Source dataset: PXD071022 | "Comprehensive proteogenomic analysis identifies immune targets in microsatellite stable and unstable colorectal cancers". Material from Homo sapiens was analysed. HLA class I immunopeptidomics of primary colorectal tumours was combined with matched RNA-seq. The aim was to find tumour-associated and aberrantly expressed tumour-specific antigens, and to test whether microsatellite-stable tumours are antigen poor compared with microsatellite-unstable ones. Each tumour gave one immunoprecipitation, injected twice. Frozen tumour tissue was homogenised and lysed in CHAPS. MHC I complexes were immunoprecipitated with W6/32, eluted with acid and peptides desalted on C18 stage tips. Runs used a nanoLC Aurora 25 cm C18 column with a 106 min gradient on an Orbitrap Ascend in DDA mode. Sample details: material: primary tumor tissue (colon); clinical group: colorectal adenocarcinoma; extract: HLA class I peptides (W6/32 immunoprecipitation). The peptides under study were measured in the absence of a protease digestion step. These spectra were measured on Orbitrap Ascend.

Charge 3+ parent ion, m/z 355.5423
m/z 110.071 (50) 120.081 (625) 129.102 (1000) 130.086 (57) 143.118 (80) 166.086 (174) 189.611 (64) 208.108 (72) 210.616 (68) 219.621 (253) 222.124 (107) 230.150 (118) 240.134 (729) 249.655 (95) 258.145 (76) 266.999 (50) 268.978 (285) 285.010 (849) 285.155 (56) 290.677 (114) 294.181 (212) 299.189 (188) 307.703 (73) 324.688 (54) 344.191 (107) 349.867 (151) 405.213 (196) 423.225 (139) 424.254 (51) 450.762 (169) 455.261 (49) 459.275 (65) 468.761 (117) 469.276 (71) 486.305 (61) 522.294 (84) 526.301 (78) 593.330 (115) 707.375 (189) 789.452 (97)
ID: KTKNAVEKF (99%)
Formula: C48H81N13O14 | Share of listed intensity explained: 34% | Cleavages seen: 8 of 8 | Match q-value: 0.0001 | Protein match: Centriolin (CNTRL, Q7Z7A1) | Position in protein: 1455-1463
Peak labels: 166.086: y1 +F | 294.181: y2 +K | 423.225: y3 +E | 522.294: y4 +V | 593.330: y5 +A | 707.375: y6 +N | 468.761: y8(2+) +TK | 230.150: b2 +KT | 405.213: y3-H2O | 455.261: b4-NH3 | 526.301: b5-NH3 | 349.867: prec-NH3(3+) | 285.155: int NAV | 344.191: int TKN | 120.081: imm F